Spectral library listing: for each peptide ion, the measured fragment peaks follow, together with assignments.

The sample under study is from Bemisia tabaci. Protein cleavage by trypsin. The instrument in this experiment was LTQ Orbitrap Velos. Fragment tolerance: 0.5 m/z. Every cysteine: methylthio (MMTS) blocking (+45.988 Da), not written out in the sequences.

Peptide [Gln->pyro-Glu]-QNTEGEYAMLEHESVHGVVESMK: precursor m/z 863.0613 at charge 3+
438.26:17
456.25:8 b4
495.23:7 b5-18
511.93:13
512.99:8
593.27:8 y5
601.52:7 y11^2
642.29:10 b6
670.00:17 y12^2
692.37:7 y6
709.09:7
711.53:25 y19^3
725.26:8
726.02:7
727.39:7
734.54:16 y13^2
749.22:27 y7 or b13-18^2
754.67:7
770.36:11
773.70:17
774.45:10
782.50:17
788.19:21 b7-17 or y21^3
791.08:33 y14^2
805.34:8 b7
806.43:9
807.54:7
835.53:8
845.10:15
846.05:12
847.34:8
850.99:96
851.80:11
853.93:9
886.41:12 y8
892.10:40 y16^2
892.99:19
937.14:7
948.46:7 b17^2
959.13:8
964.54:9
973.62:76 y17^2
974.40:40
980.25:7
1007.59:8
1015.16:7
1016.27:16
1022.35:26
1023.39:19
1024.48:8
1029.18:8 y18-18^2
1038.00:19 y18^2
1038.75:8
1057.57:25
1066.51:100 y19^2
1067.38:40
1072.43:10 y10
1112.14:8 b20^2
1122.21:21
1123.15:15
1131.46:16 y20^2
1155.46:8 b21^2
1212.77:8
1220.79:12
Match confidence: high

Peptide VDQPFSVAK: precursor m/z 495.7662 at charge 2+
147.09:1
169.13:2
187.09:3 a2
215.09:12 b2
218.19:5 y2
232.15:1
244.27:3
315.35:2 a3
317.39:2 y3
325.28:2
326.48:3
343.47:26
344.51:2
346.51:3
347.54:1
380.20:35
381.03:2
389.07:19 y7^2
393.81:1
394.48:1
404.49:7
405.59:1
417.45:2
446.46:4 y8^2
459.34:1
460.38:1
462.50:9
463.22:2
477.53:2
478.43:11
486.03:6
487.01:45 parent-18^2
487.83:5
489.24:1
524.21:2
530.40:2
531.28:3
532.38:1
542.14:1
551.33:4 y5
572.33:2
573.34:1
587.33:2 b5
612.35:1
613.24:2
629.45:4
630.46:2
642.54:2
643.36:4
644.44:1
648.37:100 y6
649.38:21 y6 M+1
686.39:1
687.30:1
759.42:5 y7-17
760.43:2 y7-17 M+1
773.44:3 b7
776.36:22 y7
777.41:6 y7 M+1
786.49:2
826.38:2
844.35:2
891.36:8 y8
892.46:2 y8 M+1
Match confidence: very high

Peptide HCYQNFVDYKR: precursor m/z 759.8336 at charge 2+
239.17:3
287.24:23
352.42:14
432.33:21
433.31:3
450.31:7
466.35:55 y3
467.35:12 y3 M+1
526.52:4
550.20:2 a4
564.28:3 y4-17
578.10:11 b4
581.24:23 y4
582.20:5 y4 M+1
616.86:4 y9^2
667.32:3
680.34:17 y5
681.42:6 y5 M+1
691.45:70 y10^2
692.21:8
693.21:4
702.45:8
711.01:55
719.79:8
720.41:7
727.32:3
730.04:3
736.03:5
737.41:4
742.35:23
743.32:5
751.13:44 parent-18^2
751.82:17
810.36:3 y6-17
827.43:14 y6
828.49:7 y6 M+1
831.69:3
839.24:11 b6
840.24:5 b6 M+1
921.20:3 b7-17
924.40:4 y7-17
938.24:11 b7
939.29:4 b7 M+1
941.34:38 y7
942.30:16 y7 M+1
1035.25:3 b8-18
1036.37:4 b8-17
1051.46:6 y8-18
1052.37:11 y8-17
1053.24:60 b8
1054.23:24 b8 M+1
1069.38:24 y8
1070.39:13 y8 M+1
1214.52:3 y9-18
1215.41:7 y9-17
1216.36:11 b9
1232.45:100 y9
1233.41:52 y9 M+1
1234.41:4
1344.36:18 b10
1345.35:11 b10 M+1
1362.99:3
1381.40:20 y10
1382.39:14 y10 M+1
Match confidence: very high

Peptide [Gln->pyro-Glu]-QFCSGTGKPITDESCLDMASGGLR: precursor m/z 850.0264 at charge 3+
402.44:37 y4
489.32:41 y5
490.36:16 y5 M+1
560.28:21 y6
561.29:10 y6 M+1
582.46:9
619.37:8
647.71:17
648.51:14
653.31:9 b6
688.49:9 b13-18^2
691.34:25 y7
692.35:9 y7 M+1
696.45:8
697.60:11 b13^2
710.33:10 b7
731.90:14 b14-18^2
733.04:7
741.29:16 b14^2
800.34:8
806.43:57 y8
807.38:17
810.15:18
820.25:14 b8-18
826.03:19
826.95:17
832.09:12
835.66:7
838.40:37 b8
840.61:18
841.97:10
871.85:9 b16^2
872.69:9
880.60:9
904.06:8
919.47:14 y9
920.45:25
921.38:9
929.53:29 b17^2
930.26:7
994.96:41 b18^2
995.91:21
1012.31:7
1020.30:11
1021.49:25 b19-18^2
1030.55:100 b19^2
1031.26:27
1031.95:8
1048.33:22 b10
1049.32:14 b10 M+1
1065.11:15 b20-18^2
1069.31:8
1073.92:68 b20^2
1074.69:31
1081.48:12
1082.62:8
1093.59:7 b21-18^2
1130.68:12
1131.49:31
1187.56:22 b23^2
1188.33:18
1294.55:13
1295.54:9
1393.52:13 b13
Match confidence: very high